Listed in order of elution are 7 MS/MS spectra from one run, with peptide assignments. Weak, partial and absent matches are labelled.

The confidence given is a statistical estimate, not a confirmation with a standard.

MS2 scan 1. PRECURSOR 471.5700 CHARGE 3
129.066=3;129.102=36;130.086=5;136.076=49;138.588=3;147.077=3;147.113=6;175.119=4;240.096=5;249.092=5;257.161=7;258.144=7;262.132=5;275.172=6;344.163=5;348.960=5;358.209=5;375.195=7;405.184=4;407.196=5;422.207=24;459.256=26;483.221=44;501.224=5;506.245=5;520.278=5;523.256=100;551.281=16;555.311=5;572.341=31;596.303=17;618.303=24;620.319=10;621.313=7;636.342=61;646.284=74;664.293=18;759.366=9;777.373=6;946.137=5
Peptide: EQKDYLLTM(ox)QK, 90%
PTMs: oxidation on M9; Elemental formula: C61H101N15O21S; Precursor mass error: -9.6 ppm; Order taken from the database: E1-D4
Peak labels: 147.11 [y_1]; 275.17 [y_2]; 422.21 [y_3]; 523.26 [y_4]; 262.13 [y_4^2]; 636.34 [y_5]; 501.22 [b_4]; 664.29 [b_5]; 777.37 [b_6]; 129.10 [y_1-H2O]; 130.09 [y_1-NH3]; 257.16 [y_2-H2O]; 258.14 [y_2-NH3]; 405.18 [y_3-NH3]; 459.26 [y_4-CH4SO]; 572.34 [y_5-CH4SO]; 240.10 [b_2-H2O]; 483.22 [b_4-H2O]; 646.28 [b_5-H2O]; 759.37 [b_6-H2O]; 358.21 [a_3]; 249.09 [TM(ox) internal]; 407.20 [KDY internal]; 520.28 [KDYL internal]; 136.08 [imm Y]

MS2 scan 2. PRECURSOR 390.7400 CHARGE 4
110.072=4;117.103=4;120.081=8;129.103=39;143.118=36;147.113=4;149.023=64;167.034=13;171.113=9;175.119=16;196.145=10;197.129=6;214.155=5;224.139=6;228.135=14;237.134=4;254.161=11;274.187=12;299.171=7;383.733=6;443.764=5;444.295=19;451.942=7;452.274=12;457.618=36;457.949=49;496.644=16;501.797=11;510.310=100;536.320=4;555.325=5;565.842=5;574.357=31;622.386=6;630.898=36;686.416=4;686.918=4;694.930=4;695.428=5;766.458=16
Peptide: AVQ(deam)LKPRPPQGLVR, 85% / AVQLKPRPPQGLVR picked at isotope +1, 15%
PTMs: deamidation on Q3; Elemental formula: C70H122N22O18; Precursor mass error: +0.1 ppm; Order taken from the database: A1-V2, P6-R7, P8-Q10, G11-L12
Peak labels (first sequence): 175.12 [y_1]; 274.19 [y_2]; 444.30 [y_4]; 766.46 [y_7]; 383.73 [y_7^2]; 510.31 [y_9^2]; 574.36 [y_10^2]; 630.90 [y_11^2]; 171.11 [b_2]; 555.33 [y_5-NH3]; 501.80 [y_9-NH3^2]; 565.84 [y_10-NH3^2]; 622.39 [y_11-NH3^2]; 143.12 [a_2]; 254.16 [PR internal]; 299.17 [QGL internal]

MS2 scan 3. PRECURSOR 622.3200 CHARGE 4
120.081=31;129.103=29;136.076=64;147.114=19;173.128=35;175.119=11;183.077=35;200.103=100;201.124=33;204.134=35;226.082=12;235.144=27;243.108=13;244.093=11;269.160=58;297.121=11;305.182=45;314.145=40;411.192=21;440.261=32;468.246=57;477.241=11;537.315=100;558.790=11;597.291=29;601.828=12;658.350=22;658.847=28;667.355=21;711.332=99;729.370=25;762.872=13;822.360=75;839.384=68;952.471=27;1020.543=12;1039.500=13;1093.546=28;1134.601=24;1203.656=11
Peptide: AQNPLGSQ(deam)HISLSLSLQNEYTGK, 50% / AQNPLGSQHISLSLSLQNEYTGK picked at isotope +1, 45%
Peak labels (first sequence): 147.11 [y_1]; 204.13 [y_2]; 305.18 [y_3]; 468.25 [y_4]; 597.29 [y_5]; 711.33 [y_6]; 839.38 [y_7]; 952.47 [y_8]; 1039.50 [y_9]; 200.10 [b_2]; 314.15 [b_3]; 411.19 [b_4]; 129.10 [y_1-H2O]; 822.36 [y_7-NH3]; 1134.60 [y_10-H2O]; 183.08 [b_2-NH3]; 297.12 [b_3-NH3]; 173.13 [IS-CO internal]; 201.12 [IS internal]; 226.08 [NE-H2O internal]; 243.11 [QN internal]; 244.09 [NE internal]; 136.08 [imm Y]

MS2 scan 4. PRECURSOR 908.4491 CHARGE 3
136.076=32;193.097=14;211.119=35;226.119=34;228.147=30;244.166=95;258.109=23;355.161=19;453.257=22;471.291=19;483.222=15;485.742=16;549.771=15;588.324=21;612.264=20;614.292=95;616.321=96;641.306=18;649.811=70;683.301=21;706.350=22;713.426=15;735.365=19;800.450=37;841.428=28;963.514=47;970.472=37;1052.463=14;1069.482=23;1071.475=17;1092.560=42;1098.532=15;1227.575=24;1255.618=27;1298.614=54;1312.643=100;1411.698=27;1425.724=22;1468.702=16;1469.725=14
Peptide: ARPQYPQEQEAIGYEYSEINIPK, 99%
PTMs: none; Elemental formula: C122H183N31O40; Precursor mass error: +0.6 ppm; Order taken from the database: A1-R2, P3-Q4, P6-Q7, E18-I19, N20-I21, P22-K23
Peak labels: 244.17 [y_2]; 471.29 [y_4]; 713.43 [y_6]; 800.45 [y_7]; 963.51 [y_8]; 1092.56 [y_9]; 1255.62 [y_10]; 1312.64 [y_11]; 1425.72 [y_12]; 228.15 [b_2]; 453.26 [b_4]; 616.32 [b_5]; 841.43 [b_7]; 970.47 [b_8]; 485.74 [b_8^2]; 1098.53 [b_9]; 549.77 [b_9^2]; 1227.58 [b_10]; 614.29 [b_10^2]; 1298.61 [b_11]; 649.81 [b_11^2]; 1411.70 [b_12]; 706.35 [b_12^2]; 211.12 [b_2-NH3]; 588.32 [a_5]; 226.12 [PQ internal]; 258.11 [QE internal]; 355.16 [PQE internal]; 483.22 [PQEQ internal]; 612.26 [PQEQE internal]; 683.30 [PQEQEA internal]; 136.08 [imm Y]

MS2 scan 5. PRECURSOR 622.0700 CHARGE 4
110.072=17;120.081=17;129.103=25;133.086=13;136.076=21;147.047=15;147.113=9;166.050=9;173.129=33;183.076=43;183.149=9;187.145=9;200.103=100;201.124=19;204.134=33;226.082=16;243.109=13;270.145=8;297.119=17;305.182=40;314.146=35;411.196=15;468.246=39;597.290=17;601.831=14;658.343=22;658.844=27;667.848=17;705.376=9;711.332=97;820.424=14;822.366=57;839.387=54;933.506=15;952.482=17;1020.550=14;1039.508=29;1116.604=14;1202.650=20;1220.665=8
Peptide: AQNPLGSQHISLSLSLQNEYTGK, 99%
PTMs: none; Elemental formula: C107H173N31O37; Precursor mass error: -4.0 ppm; Order taken from the database: A1-Q2, L5-L14
Peak labels: 147.11 [y_1]; 204.13 [y_2]; 305.18 [y_3]; 468.25 [y_4]; 597.29 [y_5]; 711.33 [y_6]; 839.39 [y_7]; 952.48 [y_8]; 1039.51 [y_9]; 200.10 [b_2]; 314.15 [b_3]; 411.20 [b_4]; 129.10 [y_1-H2O]; 822.37 [y_7-NH3]; 667.85 [y_12-H2O^2]; 183.08 [b_2-NH3]; 297.12 [b_3-NH3]; 658.34 [b_13-H2O^2]; 173.13 [IS-CO internal]; 201.12 [IS internal]; 243.11 [QN internal]; 110.07 [imm H]; 136.08 [imm Y]; 658.84 [b_13-H2O^2 iso1]

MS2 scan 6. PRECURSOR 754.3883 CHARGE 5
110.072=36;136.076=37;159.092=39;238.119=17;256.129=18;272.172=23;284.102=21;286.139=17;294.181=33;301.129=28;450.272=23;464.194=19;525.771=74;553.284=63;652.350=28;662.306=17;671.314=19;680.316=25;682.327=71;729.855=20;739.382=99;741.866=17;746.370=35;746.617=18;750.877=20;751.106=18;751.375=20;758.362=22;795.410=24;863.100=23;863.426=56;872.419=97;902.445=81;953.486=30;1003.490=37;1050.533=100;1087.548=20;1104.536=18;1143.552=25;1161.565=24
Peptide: WNYIYDKLSVHVTALTHMPTFSIPGTLESGHPR, 90%
PTMs: none; Elemental formula: C173H259N45O48S; Precursor mass error: +3.2 ppm; Order taken from the database: W1-N2, I4-I23, G25-T26, S29-H31, P32-R33
Peak labels: 272.17 [y_2]; 553.28 [y_5]; 682.33 [y_6]; 795.41 [y_7]; 953.49 [y_9]; 1050.53 [y_10]; 525.77 [y_10^2]; 301.13 [b_2]; 464.19 [b_3]; 284.10 [b_2-NH3]; 751.38 [b_12-NH3^2]; 238.12 [PGT-H2O internal]; 256.13 [PGT internal]; 110.07 [imm H]; 136.08 [imm Y]; 159.09 [imm W]

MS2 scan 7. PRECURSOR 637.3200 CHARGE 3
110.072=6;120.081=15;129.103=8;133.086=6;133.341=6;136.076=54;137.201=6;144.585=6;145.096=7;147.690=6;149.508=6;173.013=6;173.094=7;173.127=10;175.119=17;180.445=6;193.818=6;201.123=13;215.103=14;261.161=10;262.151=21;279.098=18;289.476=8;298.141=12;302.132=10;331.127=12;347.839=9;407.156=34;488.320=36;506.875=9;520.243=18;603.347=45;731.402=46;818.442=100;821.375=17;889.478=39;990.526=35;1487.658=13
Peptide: YDQLSVN(deam)VTASQDLLSR, 99%
PTMs: deamidation on N7; Elemental formula: C81H132N22O31; Precursor mass error: -2.5 ppm; Order taken from the database: Y1-D2, S5-N7
Peak labels: 175.12 [y_1]; 262.15 [y_2]; 488.32 [y_4]; 603.35 [y_5]; 731.40 [y_6]; 818.44 [y_7]; 889.48 [y_8]; 990.53 [y_9]; 279.10 [b_2]; 407.16 [b_3]; 520.24 [b_4]; 821.38 [b_7]; 145.10 [TA-CO internal]; 173.09 [TA internal]; 173.13 [LS-CO internal]; 201.12 [LS internal]; 215.10 [VN(deam) internal]; 331.13 [SQD internal]; 136.08 [imm Y]

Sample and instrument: This sample is of Homo sapiens origin. The protease here was trypsin. The technique used to fragment the peptides was HCD.